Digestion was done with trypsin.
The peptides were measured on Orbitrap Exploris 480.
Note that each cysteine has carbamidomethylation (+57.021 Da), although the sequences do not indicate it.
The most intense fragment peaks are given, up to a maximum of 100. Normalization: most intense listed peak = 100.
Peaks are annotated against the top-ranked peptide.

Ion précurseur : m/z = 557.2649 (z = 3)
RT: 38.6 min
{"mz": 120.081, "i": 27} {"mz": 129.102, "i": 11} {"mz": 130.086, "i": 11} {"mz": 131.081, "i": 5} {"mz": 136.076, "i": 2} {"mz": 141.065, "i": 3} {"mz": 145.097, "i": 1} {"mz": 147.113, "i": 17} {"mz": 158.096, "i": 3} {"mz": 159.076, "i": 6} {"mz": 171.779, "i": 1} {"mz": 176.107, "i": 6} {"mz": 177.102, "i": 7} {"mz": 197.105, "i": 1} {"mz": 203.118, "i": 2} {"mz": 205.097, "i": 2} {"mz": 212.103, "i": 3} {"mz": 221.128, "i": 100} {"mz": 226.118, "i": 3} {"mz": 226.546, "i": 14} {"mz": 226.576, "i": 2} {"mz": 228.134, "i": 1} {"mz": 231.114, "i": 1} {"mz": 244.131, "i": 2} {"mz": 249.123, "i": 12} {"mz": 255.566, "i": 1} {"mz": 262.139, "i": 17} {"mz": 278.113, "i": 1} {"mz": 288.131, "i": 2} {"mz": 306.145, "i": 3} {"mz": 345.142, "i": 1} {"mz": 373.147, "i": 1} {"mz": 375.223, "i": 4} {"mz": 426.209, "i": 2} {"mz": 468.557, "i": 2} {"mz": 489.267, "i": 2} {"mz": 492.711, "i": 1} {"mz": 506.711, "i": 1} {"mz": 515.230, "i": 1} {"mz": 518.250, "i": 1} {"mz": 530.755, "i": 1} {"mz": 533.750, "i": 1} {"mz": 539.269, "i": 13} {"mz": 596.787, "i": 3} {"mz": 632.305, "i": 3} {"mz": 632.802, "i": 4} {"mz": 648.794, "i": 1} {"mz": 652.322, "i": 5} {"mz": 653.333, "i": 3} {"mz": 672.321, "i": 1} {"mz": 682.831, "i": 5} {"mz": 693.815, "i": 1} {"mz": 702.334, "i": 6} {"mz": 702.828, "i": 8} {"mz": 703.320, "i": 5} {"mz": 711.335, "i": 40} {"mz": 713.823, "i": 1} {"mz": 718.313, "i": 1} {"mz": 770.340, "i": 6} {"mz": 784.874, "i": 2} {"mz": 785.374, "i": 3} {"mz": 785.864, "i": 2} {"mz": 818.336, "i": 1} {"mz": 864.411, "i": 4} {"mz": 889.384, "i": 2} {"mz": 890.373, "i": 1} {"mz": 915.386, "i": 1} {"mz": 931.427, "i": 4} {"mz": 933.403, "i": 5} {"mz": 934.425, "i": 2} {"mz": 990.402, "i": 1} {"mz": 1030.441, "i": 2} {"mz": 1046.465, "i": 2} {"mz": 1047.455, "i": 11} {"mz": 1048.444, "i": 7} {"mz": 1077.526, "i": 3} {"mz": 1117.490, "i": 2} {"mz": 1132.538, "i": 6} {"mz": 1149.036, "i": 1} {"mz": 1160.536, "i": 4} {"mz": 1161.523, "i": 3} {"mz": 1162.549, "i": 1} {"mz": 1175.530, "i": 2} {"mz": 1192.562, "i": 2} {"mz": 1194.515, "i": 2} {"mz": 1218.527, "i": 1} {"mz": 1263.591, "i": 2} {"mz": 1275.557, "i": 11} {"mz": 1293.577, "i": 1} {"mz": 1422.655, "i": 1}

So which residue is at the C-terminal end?
The residue is lysine (K).

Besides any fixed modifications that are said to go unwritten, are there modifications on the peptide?
Modifications to report: none.

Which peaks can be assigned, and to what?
{"y1": 147.113, "y2": 262.139, "y3": 375.223, "y4": 489.267, "y5": 652.322, "y7": 864.411, "y9": 1077.526, "y9^2": 539.269, "y10": 1192.562, "y10^2": 596.787, "y11": 1263.591, "y11^2": 632.305, "y12^2": 682.831, "y13^2": 711.335, "y14^2": 784.874, "b2": 249.123, "b3": 306.145, "y1-H2O": 129.102, "y1-NH3": 130.086, "y2-H2O": 244.131, "y9-NH3^2": 530.755, "y10-NH3": 1175.530, "y13-H2O^2": 702.334, "y13-NH3^2": 702.828, "b2-H2O": 231.114, "b3-H2O": 288.131, "a2": 221.128, "int(GT-CO)": 131.081, "int(GT-H2O)": 141.065, "int(GT)": 159.076, "int(FG-CO)": 177.102, "int(FG)": 205.097, "int(NL)": 228.134, "int(YN)": 278.113, "int(GTAD)": 345.142, "int(DGRP)": 426.209, "F immonium": 120.081, "Y immonium": 136.076, "y11^2+i": 632.802, "y14^2+i": 785.374}

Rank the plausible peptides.
1) TFGTADGRPDYNLDK - 99%

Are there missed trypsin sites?
Zero.

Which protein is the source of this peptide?
ABC-type dipeptide transport system, periplasmic component (Ferpe_0409, H9UAK6), residues 351 to 365.

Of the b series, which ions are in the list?
b2 and b3.